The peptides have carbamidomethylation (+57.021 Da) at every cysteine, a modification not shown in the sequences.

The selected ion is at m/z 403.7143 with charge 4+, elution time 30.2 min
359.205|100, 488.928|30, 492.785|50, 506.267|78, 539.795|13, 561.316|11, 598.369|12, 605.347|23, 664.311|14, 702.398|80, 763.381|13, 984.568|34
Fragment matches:
mz,ion
359.21,y3 +PSR
506.27,y4 +F
605.35,y5 +V
702.40,y6 +P
984.57,y9 +PGK
492.79,y9 2+
561.32,y10 2+ +H
488.93,y13 3+ +VED
Candidate: FVEDHPGKPVFPSR
Est. probability: 0.99
Mods: none
Elemental formula: C75H110N20O20
Monoisotopic mass: 1610.8205 Da
Precursor error: +4.7 ppm
Observed mass: 1610.828 Da

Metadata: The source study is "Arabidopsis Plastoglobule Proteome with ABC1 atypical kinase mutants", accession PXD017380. Source species: Arabidopsis thaliana. Sample conditions: strain: Col-0; time: 2.5 weeks growth; medium: soil, 16 hour photoperiod. The proteins underwent trypsin digestion. Tandem mass spectra were obtained on Q Exactive.